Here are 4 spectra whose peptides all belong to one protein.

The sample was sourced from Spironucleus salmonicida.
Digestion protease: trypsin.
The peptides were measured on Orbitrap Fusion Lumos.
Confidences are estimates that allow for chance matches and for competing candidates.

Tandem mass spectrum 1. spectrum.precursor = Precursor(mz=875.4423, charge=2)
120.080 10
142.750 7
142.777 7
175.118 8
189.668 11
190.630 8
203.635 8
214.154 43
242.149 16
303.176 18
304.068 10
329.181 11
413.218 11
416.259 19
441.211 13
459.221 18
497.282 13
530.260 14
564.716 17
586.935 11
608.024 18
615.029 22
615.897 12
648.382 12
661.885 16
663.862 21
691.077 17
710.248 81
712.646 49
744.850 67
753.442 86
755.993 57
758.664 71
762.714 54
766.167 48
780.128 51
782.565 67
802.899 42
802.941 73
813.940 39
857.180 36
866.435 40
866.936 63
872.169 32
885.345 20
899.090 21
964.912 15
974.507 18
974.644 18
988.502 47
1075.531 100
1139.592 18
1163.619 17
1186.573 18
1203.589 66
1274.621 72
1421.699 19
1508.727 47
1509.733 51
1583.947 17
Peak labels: immonium F 120.080, y1 175.118, a2 214.154, b2 242.149, y2 303.176, b3 329.181, y3 416.259, b4-NH3 459.221, b5-NH3 530.260, y14-NH3^2 802.899, p-H2O^2 866.435, p-H2O^2 13C 866.936, y8 988.502, y9 1075.531, y10-NH3 1186.573, y10 1203.589, y11 1274.621, y12 1421.699, y13 1508.727, y13 13C 1509.733
Best hit: QLSFAQSENSELIQR, probability 99%

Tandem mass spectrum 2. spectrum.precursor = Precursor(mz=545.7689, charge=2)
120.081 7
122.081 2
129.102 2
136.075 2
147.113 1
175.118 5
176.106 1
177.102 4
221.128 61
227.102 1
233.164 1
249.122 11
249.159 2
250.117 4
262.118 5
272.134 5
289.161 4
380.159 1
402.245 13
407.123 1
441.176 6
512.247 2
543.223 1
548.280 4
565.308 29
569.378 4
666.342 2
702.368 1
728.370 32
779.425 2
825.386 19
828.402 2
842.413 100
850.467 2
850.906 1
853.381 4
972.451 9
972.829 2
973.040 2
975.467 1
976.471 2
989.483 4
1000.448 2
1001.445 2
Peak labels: immonium F 120.081, immonium Y 136.075, y1 175.118, a2 221.128, b2 249.122, internal FN 262.118, y2-NH3 272.134, y2 289.161, y3 402.245, internal NYY 441.176, y4-NH3 548.280, y4 565.308, y5 728.370, y6-NH3 825.386, y6 842.413, y7-NH3 972.451, y7 989.483
Best hit: TFNYYINR, probability 99%

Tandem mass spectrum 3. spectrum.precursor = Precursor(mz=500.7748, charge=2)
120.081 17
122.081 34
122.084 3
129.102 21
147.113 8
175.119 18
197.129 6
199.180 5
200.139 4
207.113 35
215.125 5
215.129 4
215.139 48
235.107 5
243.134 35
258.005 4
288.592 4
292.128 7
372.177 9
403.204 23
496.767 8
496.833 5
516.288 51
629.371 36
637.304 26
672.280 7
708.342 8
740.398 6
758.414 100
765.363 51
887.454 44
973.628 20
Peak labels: y1 175.119, a2 215.139, b2 243.134, b3 372.177, y3 403.204, y4 516.288, y5 629.371, y6-H2O 740.398, y6 758.414, y7 887.454
Best hit: IEEILNNR, probability 99%

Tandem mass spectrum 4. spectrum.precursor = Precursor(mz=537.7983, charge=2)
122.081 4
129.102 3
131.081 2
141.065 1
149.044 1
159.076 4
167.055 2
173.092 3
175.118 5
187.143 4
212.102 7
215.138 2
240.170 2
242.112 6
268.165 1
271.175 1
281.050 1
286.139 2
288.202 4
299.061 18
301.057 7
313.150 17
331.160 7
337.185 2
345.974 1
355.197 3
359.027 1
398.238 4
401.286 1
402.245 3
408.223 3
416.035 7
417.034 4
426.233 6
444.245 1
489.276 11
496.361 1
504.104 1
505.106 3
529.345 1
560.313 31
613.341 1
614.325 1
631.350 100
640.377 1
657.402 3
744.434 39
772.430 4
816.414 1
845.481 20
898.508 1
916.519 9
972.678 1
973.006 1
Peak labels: a2 131.081, b2-H2O 141.065, b2 159.076, internal AT 173.092, y1 175.118, internal TI-CO 187.143, b3-H2O 212.102, internal TI 215.138, y2-NH3 271.175, y2 288.202, b4-H2O 313.150, b4 331.160, y3 402.245, b5-H2O 426.233, b5 444.245, y4 489.276, y5 560.313, y6-H2O 613.341, y6-NH3 614.325, y6 631.350, y7 744.434, y8 845.481, y9-H2O 898.508, y9 916.519
Best hit: ASATIAASNIR, probability 99%

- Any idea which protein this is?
  Uncharacterized protein (SS50377_16579, V6LIK0).